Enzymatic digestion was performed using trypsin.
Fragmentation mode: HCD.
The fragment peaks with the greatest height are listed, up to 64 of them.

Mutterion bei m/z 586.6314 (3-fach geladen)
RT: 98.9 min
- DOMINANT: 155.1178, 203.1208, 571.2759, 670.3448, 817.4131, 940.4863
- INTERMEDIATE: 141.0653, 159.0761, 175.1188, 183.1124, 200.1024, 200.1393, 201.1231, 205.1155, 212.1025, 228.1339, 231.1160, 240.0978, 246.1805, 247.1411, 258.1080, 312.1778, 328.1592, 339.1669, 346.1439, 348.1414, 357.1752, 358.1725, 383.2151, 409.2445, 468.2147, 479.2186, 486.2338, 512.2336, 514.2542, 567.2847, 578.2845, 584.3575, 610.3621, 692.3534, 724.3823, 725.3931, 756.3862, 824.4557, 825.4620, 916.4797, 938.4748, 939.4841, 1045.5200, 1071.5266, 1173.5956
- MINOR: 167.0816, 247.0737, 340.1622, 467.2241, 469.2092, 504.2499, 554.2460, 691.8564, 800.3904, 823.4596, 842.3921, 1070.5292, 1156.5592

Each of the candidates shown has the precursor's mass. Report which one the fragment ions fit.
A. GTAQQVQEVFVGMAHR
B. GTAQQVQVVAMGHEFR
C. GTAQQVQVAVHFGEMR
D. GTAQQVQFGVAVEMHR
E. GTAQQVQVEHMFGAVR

The answer is A. For the b and y ions, the match counts are 13 for A, 6 for B, 6 for C, 7 for D and 7 for E.

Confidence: confident, 99%
Peak identities: 141.07 -> b2-18; 159.08 -> b2; 175.12 -> y1; 200.10 -> internal-AQ; 200.14 -> internal-QV-28; 212.10 -> b3-18; 228.13 -> internal-QV; 240.10 -> internal-QE-18; 258.11 -> internal-QE; 312.18 -> y2; 328.16 -> internal-AQQ; 339.17 -> internal-VQE-18; 340.16 -> b4-18; 357.18 -> internal-VQE; 358.17 -> b4; 383.22 -> y3; 468.21 -> b5-18; 469.21 -> b5-17; 486.23 -> b5; 514.25 -> y4; 554.25 -> y5-17; 567.28 -> b6-18; 571.28 -> y5; 578.28 -> y10-18^2; 670.34 -> y6; 691.86 -> y12-18^2; 800.39 -> y7-17; 817.41 -> y7; 842.39 -> b8; 916.48 -> y8; 1045.52 -> y9; 1070.53 -> b10-18; 1156.56 -> y10-17